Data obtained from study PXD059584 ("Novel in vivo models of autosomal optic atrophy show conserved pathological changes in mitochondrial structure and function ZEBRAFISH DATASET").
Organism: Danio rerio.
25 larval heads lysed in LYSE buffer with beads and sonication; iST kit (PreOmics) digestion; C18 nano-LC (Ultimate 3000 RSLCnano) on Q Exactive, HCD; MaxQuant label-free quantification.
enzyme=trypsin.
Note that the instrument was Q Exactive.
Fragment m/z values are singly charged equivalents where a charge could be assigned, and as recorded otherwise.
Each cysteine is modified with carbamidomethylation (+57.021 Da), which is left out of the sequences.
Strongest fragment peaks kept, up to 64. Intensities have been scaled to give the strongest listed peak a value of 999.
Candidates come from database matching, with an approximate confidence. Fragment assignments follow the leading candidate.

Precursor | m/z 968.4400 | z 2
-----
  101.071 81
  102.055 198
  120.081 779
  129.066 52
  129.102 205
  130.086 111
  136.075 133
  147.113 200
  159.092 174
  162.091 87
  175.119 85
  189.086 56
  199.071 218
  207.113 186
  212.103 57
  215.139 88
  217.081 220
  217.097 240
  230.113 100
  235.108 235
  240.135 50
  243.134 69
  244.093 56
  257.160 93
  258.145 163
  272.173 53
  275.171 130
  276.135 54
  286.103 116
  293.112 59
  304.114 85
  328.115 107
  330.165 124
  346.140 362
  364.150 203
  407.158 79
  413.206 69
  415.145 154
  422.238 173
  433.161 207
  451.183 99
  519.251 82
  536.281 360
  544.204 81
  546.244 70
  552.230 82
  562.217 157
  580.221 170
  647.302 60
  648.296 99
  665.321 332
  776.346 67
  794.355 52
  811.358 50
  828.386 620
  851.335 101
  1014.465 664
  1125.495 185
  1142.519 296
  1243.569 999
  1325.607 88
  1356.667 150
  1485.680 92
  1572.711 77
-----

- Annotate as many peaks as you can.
  147.113 → y1
275.171 → y2
422.238 → y3
536.281 → y4
665.321 → y5
828.386 → y6
1014.465 → y7
1142.519 → y8
1243.569 → y9
1356.667 → y10
1485.680 → y11
1572.711 → y12
235.108 → b2
364.150 → b3
451.183 → b4
580.221 → b5
794.355 → b7
129.102 → y1-H2O
130.086 → y1-NH3
257.160 → y2-H2O
258.145 → y2-NH3
519.251 → y4-NH3
648.296 → y5-NH3
811.358 → y6-NH3
1125.495 → y8-NH3
217.097 → b2-H2O
346.140 → b3-H2O
562.217 → b5-H2O
776.346 → b7-H2O
207.113 → a2
552.230 → a5
189.086 → int. SE-CO
199.071 → int. SE-H2O
212.103 → int. TQ-H2O
215.139 → int. IT
217.081 → int. SE
230.113 → int. TQ
243.134 → int. EI
244.093 → int. EN
276.135 → int. FQ
286.103 → int. SES-H2O
293.112 → int. YE
304.114 → int. SES
330.165 → int. SEI
407.158 → int. YEN
101.071 → immonium Q
102.055 → immonium E
120.081 → immonium F
136.075 → immonium Y
159.092 → immonium W

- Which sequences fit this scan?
    FSESEITQWYENFQK 0.99

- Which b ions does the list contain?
  b2, b3, b4, b5 and b7.

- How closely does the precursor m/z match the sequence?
  Calculated m/z 968.4416 implies an error of -1.7 ppm.